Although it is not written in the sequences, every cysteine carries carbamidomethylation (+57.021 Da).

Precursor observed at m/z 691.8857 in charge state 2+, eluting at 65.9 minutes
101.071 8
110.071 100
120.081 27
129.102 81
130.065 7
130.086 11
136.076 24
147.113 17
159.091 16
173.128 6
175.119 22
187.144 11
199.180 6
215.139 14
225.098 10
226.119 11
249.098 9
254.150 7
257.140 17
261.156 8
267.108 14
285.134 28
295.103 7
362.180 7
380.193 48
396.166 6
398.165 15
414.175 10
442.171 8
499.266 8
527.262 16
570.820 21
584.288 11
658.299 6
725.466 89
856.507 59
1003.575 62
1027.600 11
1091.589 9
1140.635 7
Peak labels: 175.119 y1 | 725.466 y6 | 856.507 y7 | 1003.575 y8 | 1140.635 y9 | 570.820 y9^2 | 380.193 b3 | 527.262 b4 | 658.299 b5 | 362.180 b3-H2O | 215.139 a2 | 499.266 a4 | 249.098 internal EH-H2O | 257.140 internal HF-CO | 267.108 internal EH | 285.134 internal HF | 396.166 internal EHF-H2O | 414.175 internal EHF | 101.071 immonium Q | 110.071 immonium H | 120.081 immonium F
Ranking:
1) IEHFMPLLVQR - almost certain
Molecular formula: C64H103N17O15S; Backbone bonds with an ion: 5 of 10; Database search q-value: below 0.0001; Source protein: AP-1 complex subunit mu-2 (AP1M2, Q9Y6Q5); Species: Homo sapiens; Precursor neutral mass: 1381.757 Da

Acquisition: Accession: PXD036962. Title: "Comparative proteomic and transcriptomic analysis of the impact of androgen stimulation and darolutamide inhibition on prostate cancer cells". Sample origin: Homo sapiens. Recorded for this sample: strain: VCaP; material: prostate cancer cell line. The protein sample was treated with trypsin for digestion. Acquisition details: instrument Q Exactive Plus, fragmentation HCD.